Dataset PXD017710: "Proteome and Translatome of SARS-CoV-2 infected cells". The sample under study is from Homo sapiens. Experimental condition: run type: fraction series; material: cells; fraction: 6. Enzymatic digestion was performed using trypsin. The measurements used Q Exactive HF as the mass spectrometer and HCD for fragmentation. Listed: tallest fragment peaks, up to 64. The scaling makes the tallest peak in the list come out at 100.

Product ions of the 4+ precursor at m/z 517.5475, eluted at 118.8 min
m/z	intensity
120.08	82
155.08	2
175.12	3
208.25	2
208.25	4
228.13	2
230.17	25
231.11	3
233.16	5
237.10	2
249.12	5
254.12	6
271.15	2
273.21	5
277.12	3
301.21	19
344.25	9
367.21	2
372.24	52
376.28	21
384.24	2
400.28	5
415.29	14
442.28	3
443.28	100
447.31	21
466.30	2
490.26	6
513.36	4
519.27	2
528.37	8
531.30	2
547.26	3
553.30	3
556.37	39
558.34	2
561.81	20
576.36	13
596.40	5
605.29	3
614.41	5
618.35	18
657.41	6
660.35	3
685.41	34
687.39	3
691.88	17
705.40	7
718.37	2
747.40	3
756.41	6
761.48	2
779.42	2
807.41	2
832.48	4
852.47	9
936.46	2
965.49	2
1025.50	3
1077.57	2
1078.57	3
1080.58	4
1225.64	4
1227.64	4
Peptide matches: {"(tmt)-AAALEFLNRFEEAK(tmt)": "99%"}
PTMs: a TMT 6/10/11-plex tag on the N-terminus and a TMT 6/10/11-plex tag on K14; Elemental formula: C89[13C]8H153N21[15N]2O26; Precursor error: +2.1 ppm; Cleavages seen: 12 of 13; From protein: Stress-induced-phosphoprotein 1 (STIP1, P31948); Location: 79-92; Precursor neutral mass: 2066.161 Da; Order not fixed by the main ion series: N8-R9
Assigned peaks: 443.28: b3, 120.08: immonium F, 372.24: b2, 556.37: b4, 685.41: b5, 230.17: cleaved tag, 376.28: y1, 447.31: y2, 561.81: y7^2+, 301.21: b1, 618.35: y8^2+, 691.88: y9^2+, 415.29: a3, 576.36: y3, 344.25: a2, 852.47: y5, 528.37: a4, 705.40: y4, 756.41: y10^2+, 657.41: a5, 249.12: int EF-CO, 273.21: a1, 832.48: b6, 553.30: y7-NH3^2+, 747.40: y10-H2O^2+, 277.12: int EF, 547.26: int NRFE, 687.39: y4-H2O, 384.24: int LNR, 531.30: int FLNR, 271.15: int NR, 558.34: y3-H2O, 228.13: int LN